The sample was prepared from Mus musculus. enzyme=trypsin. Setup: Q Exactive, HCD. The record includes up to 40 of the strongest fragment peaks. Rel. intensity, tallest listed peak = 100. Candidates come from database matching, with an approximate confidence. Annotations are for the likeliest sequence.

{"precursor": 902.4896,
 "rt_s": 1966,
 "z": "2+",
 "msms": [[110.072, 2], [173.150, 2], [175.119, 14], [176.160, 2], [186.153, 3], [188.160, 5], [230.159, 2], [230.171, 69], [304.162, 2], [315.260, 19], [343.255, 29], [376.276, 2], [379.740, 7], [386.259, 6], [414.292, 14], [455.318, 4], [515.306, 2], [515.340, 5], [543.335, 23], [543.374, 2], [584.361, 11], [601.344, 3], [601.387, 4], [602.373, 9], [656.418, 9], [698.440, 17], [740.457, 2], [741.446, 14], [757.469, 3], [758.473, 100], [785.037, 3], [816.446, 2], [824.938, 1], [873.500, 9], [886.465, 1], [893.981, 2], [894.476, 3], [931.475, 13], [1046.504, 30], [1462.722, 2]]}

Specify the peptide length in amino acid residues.
11 amino acid residues.

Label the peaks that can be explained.
y1 at 175.119; intact tag at 230.171; y2 at 304.162; a1 at 315.260; b1 at 343.255; b2 at 414.292; internal PK[+229.1629] at 455.318; a3 at 515.340; b3 at 543.335; internal PK[+229.1629]E at 584.361; b4 at 656.418; y4-18 at 740.457; y4-17 at 741.446; y4 at 758.473; b5 at 816.446; y5 at 873.500; precursor-17^2 at 893.981; precursor-17^2 13C at 894.476; b6 at 931.475; b7 at 1046.504

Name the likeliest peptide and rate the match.
[+229.1629]-IAELC[+57.0215]DDPK[+229.1629]ER
Est. probability: 99%

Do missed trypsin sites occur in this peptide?
1, C-terminal to K9.

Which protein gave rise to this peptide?
Vinculin (Vcl, Q64727), residues 418 to 428.

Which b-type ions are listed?
b1, b2, b3, b4, b5, b6 and b7.